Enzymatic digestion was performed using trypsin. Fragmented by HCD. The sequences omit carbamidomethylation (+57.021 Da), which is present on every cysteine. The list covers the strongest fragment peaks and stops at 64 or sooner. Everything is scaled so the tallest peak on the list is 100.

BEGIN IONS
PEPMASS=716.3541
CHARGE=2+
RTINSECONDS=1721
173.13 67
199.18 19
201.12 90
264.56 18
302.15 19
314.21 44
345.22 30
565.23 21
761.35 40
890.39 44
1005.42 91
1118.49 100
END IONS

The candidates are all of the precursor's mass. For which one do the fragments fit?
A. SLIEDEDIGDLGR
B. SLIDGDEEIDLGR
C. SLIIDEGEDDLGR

Candidate C. Count the b and y ions that match: 4 for A, 4 for B and 7 for C.

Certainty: very strong, 99%
Fragment assignments: a2 at 173.13; b2 at 201.12; b3 at 314.21; y3 at 345.22; y7 at 761.35; y8 at 890.39; y9 at 1005.42; y10 at 1118.49